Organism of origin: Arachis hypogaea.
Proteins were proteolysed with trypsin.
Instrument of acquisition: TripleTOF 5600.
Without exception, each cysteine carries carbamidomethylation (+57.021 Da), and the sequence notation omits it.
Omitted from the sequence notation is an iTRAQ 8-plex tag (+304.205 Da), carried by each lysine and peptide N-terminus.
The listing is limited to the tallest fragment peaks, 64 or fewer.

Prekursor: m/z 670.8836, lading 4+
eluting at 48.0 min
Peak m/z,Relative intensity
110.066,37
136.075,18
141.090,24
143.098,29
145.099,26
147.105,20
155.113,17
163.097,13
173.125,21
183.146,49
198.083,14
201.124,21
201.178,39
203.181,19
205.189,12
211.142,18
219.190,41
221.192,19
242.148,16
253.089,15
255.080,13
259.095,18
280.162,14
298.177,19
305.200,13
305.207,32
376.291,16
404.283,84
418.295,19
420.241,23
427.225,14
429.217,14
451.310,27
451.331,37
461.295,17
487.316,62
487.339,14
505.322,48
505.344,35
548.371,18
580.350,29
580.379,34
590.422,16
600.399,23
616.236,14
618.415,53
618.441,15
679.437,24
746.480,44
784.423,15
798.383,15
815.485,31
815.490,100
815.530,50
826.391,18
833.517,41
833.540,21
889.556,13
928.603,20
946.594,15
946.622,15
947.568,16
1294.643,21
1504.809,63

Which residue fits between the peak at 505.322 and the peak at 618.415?
The observed gap, 113.093, agrees with the residue mass of leucine or isoleucine (L/I), 113.084.

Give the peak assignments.
451.310 is y1; 580.350 is y2; 679.437 is y3; 1294.643 is y8; 1504.809 is y10; 404.283 is b1; 505.322 is b2; 618.415 is b3; 746.480 is b4; 833.517 is b5; 946.594 is b6; 487.316 is b2-H2O; 600.399 is b3-H2O; 815.490 is b5-H2O; 376.291 is a1; 590.422 is a3; 298.177 is internal-PLS; 429.217 is internal-MPLS

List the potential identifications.
* VTLQSIVMPLSEFDHVEK: secure, 99%

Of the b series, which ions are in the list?
b1, b2, b3, b4, b5 and b6.

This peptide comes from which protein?
Ferritin (Ahy_B10g102490, A0A444X217), residues 169 to 186; the same sequence is also encoded elsewhere (other genes: 1).

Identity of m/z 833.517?
m/z 833.517 is assigned as b5, that is, the first 5 residues (VTLQS), charge 1+.

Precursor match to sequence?
Since the calculated m/z is 670.8765, the error works out to +10.7 ppm.